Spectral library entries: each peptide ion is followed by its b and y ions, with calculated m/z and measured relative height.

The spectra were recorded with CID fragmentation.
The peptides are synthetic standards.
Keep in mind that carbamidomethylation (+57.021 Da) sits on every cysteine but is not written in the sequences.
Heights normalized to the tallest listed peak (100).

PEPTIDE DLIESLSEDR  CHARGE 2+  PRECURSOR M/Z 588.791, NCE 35
175.119 2 y_1
229.118 26 b_2
290.146 9 y_2
310.156 1 y_5(2+)
342.202 32 b_3
353.672 2 y_6(2+)
418.193 2 y_7(2+)
419.188 21 y_3
471.245 26 b_4
474.735 58 y_8(2+)
506.221 65 y_4
531.277 8 y_9(2+)
558.277 17 b_5
619.305 21 y_5
671.361 21 b_6
706.337 61 y_6
758.393 13 b_7
835.379 100 y_7
887.436 5 b_8
948.463 34 y_8
1002.463 3 b_9

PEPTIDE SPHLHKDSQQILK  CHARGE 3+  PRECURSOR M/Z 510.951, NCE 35
251.173 12 y_4(2+)
350.698 12 b_6(2+)
480.280 37 y_8(2+)
501.340 50 y_4
548.809 62 y_9(2+)
605.351 87 y_10(2+)
636.328 25 b_11(2+)
673.881 100 y_11(2+)
692.870 37 b_12(2+)
716.430 25 y_6
831.457 25 y_7

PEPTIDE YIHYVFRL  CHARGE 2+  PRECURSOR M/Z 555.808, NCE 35
277.155 1 b_2
414.214 19 b_3
417.735 100 y_6(2+)
435.271 7 y_3
474.277 3 y_7(2+)
490.261 15 b_7(2+)
534.340 17 y_4
577.277 4 b_4
676.345 3 b_5
697.403 35 y_5
834.462 15 y_6

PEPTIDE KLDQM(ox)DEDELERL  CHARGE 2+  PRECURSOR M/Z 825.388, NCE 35
242.186 3 b_2
288.203 10 y_2
357.213 30 b_3
374.171 4 b_6(2+)
417.246 12 y_3
438.692 2 b_7(2+)
485.272 3 b_4
496.205 1 b_8(2+)
530.330 27 y_4
560.727 2 b_9(2+)
583.256 1 y_9(2+)
632.307 3 b_5
647.285 5 y_10(2+)
659.372 100 y_5
681.790 2 b_11(2+)
747.334 37 b_6
759.841 39 b_12(2+)
761.341 14 y_12(2+)
774.399 34 y_6
876.377 9 b_7
903.442 69 y_7
991.404 55 b_8
1018.469 35 y_8
1120.446 13 b_9
1165.504 17 y_9
1233.530 7 b_10
1293.563 37 y_10
1362.573 18 b_11
1408.590 39 y_11
1521.674 11 y_12

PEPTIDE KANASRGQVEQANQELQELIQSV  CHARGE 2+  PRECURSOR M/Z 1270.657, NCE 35
472.251 2 b_5
559.345 1 y_5
585.305 2 b_11(2+)
628.353 8 b_6
677.845 2 b_13(2+)
685.374 7 b_7
688.388 2 y_6
741.874 4 b_14(2+)
806.395 5 b_15(2+)
813.433 20 b_8
816.446 4 y_7
862.937 10 b_16(2+)
912.501 31 b_9
926.967 18 b_17(2+)
929.530 5 y_8
991.488 37 b_18(2+)
1035.035 3 y_18(2+)
1041.544 64 b_10
1048.030 85 b_19(2+)
1058.573 5 y_9
1078.551 6 y_19(2+)
1104.572 99 b_20(2+)
1114.069 6 y_20(2+)
1168.601 100 b_21(2+)
1169.602 40 b_11
1171.091 11 y_21(2+)
1186.631 4 y_10
1206.609 12 y_22(2+)
1212.117 60 b_22(2+)
1240.639 34 b_12
1300.674 2 y_11
1354.682 27 b_13
1371.711 3 y_12
1482.741 28 b_14
1499.770 4 y_13
1611.783 38 b_15
1628.813 3 y_14
1724.867 35 b_16
1727.881 2 y_15
1852.926 21 b_17
1912.961 2 y_17
1981.969 11 b_18

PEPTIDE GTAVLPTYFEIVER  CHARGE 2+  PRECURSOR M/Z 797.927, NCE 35
329.182 6 b_4
403.230 2 y_3
442.266 19 b_5
516.314 3 y_4
577.298 5 y_9(2+)
633.840 11 y_10(2+)
645.357 2 y_5
718.893 2 y_12(2+)
950.498 1 b_9
955.488 2 y_7
1056.536 2 y_8
1079.541 1 b_10
1153.589 100 y_9
1192.625 2 b_11
1266.673 20 y_10
1365.741 1 y_11

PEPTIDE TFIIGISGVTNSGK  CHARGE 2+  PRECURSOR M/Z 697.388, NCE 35
249.123 22 b_2
291.166 5 y_3
362.207 29 b_3
405.209 15 y_4
475.292 24 b_4
506.257 27 y_5
516.788 5 y_11(2+)
532.313 22 b_5
573.330 27 y_12(2+)
605.325 12 y_6
645.397 49 b_6
646.864 15 y_13(2+)
662.347 68 y_7
732.429 29 b_7
749.379 93 y_8
789.451 5 b_8
862.463 24 y_9
888.519 22 b_9
919.484 100 y_10
989.567 15 b_10
1032.568 51 y_11
1103.609 5 b_11
1145.652 12 y_12
1190.642 5 b_12
1247.663 5 b_13

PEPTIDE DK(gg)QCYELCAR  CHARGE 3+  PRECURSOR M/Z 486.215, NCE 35
175.119 6 y_1
203.597 3 y_3(2+)
243.619 12 b_3(2+)
246.156 11 y_2
260.139 20 y_4(2+)
323.634 5 b_4(2+)
324.660 15 y_5(2+)
358.172 21 b_2
405.166 33 b_5(2+)
406.187 66 y_3
469.687 100 b_6(2+)
519.271 97 y_4
526.229 28 b_7(2+)
550.237 31 y_8(2+)
606.245 12 b_8(2+)
641.763 6 b_9(2+)
646.261 18 b_4
648.313 49 y_5
671.306 20 y_9(2+)
809.325 5 b_5
811.377 7 y_6
938.367 6 b_6

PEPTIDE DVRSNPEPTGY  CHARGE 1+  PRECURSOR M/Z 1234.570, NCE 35
437.203 3 y_4
572.279 3 b_5
663.298 4 y_6
798.374 15 b_7
996.474 1 b_9
1020.474 3 y_9
1053.496 3 b_10
1119.543 100 y_10